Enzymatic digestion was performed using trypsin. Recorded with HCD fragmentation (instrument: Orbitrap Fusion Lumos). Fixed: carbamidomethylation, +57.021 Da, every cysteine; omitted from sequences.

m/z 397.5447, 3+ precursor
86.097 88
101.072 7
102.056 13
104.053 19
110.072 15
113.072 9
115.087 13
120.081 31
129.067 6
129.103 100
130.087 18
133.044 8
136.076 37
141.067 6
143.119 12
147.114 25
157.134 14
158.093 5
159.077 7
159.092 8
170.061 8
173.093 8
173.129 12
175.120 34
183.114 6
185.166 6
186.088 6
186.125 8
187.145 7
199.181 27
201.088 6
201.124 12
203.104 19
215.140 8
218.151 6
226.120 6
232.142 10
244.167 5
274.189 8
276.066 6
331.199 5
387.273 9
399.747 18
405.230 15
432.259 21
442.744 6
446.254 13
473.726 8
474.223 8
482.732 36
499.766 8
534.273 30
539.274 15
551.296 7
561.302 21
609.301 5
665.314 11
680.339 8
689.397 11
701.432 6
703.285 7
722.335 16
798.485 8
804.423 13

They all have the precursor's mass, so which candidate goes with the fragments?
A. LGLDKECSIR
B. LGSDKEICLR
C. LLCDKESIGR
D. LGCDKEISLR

LLCDKESIGR, choice C.

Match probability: 99%
Annotation:
mz,ion
86.097,L/I immonium
102.056,E immonium
133.044,C(cam) immonium
158.093,y1-NH3+
175.120,y1+
199.181,a2+
232.142,y2+
432.259,y4+
473.726,y8-H2O++
474.223,y8-NH3++
482.732,y8++
539.274,y9++
561.302,y5+
689.397,y6+
804.423,y7+